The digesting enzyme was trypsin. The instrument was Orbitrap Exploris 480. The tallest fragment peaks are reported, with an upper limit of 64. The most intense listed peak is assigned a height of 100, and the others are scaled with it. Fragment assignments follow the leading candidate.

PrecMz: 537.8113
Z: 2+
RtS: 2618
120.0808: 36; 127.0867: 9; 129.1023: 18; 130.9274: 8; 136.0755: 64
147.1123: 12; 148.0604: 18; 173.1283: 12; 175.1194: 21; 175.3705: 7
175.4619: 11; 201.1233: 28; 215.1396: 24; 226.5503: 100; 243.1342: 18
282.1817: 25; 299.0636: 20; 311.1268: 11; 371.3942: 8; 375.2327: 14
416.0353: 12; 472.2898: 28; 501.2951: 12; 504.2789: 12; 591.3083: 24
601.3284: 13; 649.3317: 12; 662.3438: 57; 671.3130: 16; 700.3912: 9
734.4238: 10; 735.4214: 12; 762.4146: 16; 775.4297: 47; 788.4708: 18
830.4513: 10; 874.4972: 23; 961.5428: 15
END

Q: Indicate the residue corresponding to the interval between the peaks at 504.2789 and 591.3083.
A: The spacing of 87.0294 matches serine (S), whose residue mass is 87.0320.

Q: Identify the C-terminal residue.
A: Arginine, symbol R.

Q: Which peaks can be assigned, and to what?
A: 175.1194 is y1 +R, 375.2327 is y3 +VT, 504.2789 is y4 +E, 591.3083 is y5 +S, 662.3438 is y6 +A, 775.4297 is y7 +L, 874.4972 is y8 +V, 961.5428 is y9 +S, 201.1233 is b2 +LS, 700.3912 is b7, 282.1817 is b3-18, 173.1283 is a2

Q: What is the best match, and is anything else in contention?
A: LSVLASEVTR
Posterior probability: 0.99

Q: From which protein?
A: histidine kinase (DAEQUDRAFT_675693, A0A165MT01, Daedalea quercina), residues 332 to 341; it is shared, with other genes numbering 1.

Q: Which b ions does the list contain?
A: b2 and b7.